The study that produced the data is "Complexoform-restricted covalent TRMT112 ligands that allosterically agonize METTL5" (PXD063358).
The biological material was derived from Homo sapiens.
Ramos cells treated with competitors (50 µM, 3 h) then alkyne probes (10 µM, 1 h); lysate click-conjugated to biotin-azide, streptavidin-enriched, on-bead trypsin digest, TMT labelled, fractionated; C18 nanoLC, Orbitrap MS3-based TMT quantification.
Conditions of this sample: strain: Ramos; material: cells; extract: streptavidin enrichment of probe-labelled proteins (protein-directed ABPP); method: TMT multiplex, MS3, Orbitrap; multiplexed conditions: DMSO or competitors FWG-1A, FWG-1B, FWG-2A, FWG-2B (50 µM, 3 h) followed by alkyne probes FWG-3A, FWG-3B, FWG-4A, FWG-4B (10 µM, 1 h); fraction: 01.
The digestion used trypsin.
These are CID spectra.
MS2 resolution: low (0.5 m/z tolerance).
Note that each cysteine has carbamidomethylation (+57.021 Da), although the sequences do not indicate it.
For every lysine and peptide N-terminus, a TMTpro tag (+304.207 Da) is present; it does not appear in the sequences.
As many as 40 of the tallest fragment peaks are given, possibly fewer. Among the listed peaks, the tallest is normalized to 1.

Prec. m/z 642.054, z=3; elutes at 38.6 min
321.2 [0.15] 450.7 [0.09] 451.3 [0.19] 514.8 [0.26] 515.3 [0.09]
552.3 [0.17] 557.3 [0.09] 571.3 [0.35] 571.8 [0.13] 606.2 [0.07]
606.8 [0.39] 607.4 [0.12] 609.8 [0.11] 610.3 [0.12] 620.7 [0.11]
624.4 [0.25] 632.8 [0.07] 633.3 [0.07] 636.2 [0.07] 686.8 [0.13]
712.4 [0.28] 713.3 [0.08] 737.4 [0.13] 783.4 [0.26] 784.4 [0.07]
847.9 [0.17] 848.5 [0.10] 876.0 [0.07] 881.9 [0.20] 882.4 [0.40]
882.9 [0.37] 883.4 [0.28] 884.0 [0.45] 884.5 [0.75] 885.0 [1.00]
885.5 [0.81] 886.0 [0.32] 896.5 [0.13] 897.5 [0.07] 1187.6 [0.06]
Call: KYQLACTK
Conf.: 99%
Mods: only the fixed ones; Molecular formula: C68[13C]21H149N15[15N]6O22S; Calculated monoisotopic mass: 1923.1433 Da; Cleavages seen: 7 of 7; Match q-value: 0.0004; Protein's organism: Homo sapiens
Peak annotations:
| m/z | ion |
|---|---|
| 450.7 | b2^2+ |
| 451.3 | y1 |
| 514.8 | b3^2+ |
| 552.3 | y2 |
| 571.3 | b4^2+ |
| 606.8 | b5^2+ |
| 636.2 | precursor-18^3+ |
| 686.8 | b6^2+ |
| 712.4 | y3 |
| 713.3 | y3 iso1 |
| 737.4 | b7^2+ or b1 |
| 783.4 | y4 |
| 784.4 | y4 iso1 |
| 896.5 | y5 |
| 897.5 | y5 iso1 |
| 1187.6 | y7 |